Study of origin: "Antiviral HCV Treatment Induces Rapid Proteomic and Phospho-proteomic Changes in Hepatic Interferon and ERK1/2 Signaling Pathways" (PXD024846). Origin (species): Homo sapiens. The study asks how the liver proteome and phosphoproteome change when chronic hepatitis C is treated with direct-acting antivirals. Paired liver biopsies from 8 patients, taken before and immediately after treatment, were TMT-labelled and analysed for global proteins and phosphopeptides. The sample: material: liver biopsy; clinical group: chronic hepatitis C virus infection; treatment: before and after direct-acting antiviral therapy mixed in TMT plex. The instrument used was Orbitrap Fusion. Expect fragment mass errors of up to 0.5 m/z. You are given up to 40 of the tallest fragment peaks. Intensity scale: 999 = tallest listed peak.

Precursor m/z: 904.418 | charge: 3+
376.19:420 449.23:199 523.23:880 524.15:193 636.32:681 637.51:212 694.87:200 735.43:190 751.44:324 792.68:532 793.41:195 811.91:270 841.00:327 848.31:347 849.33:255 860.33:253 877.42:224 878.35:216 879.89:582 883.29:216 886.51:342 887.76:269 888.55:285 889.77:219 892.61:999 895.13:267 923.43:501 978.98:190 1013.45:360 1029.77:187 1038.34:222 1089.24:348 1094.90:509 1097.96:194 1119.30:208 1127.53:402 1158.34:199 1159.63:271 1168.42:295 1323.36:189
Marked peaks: 376.19 [y1 +K(+229.16)]; 523.23 [y2 +F]; 636.32 [y3 +L]; 751.44 [y4 +D]; 1013.45 [y6 +FD]; 1127.53 [y7 +N]; 694.87 [y9 2+ +NF]; 811.91 [y11 2+ +SF]; 1097.96 [y15 2+]; 1089.24 [b8]; 1323.36 [b10 +SF]; 792.68 [b12 2+ +NF]; 923.43 [b14 2+ +NF]; 1038.34 [b16 2+ +DD]; 1094.90 [b17 2+ +L]; 1168.42 [b18 2+ +F]; 1158.34 [b9-H2O]; 841.00 [b13-H2O 2+]; 1119.30 [b18-H3PO4 2+]; 1159.63 [b18-H2O 2+]; 1029.77 [b16-H2O 2+ or b16-NH3 2+]; 524.15 [y2 isotope]; 637.51 [y3 isotope]
Possible peptides: {"(+229.16)-GSGSS(+79.97)FEQSFNFNFDDLFK(+229.16)": "unlikely", "(+229.16)-GSGS(+79.97)SFEQSFNFNFDDLFK(+229.16)": "unlikely", "(+229.16)-GS(+79.97)GSSFEQSFNFNFDDLFK(+229.16)": "unlikely"}
These differ only in where the modification sits.
Organism: Homo sapiens | Measured neutral mass: 2710.232 Da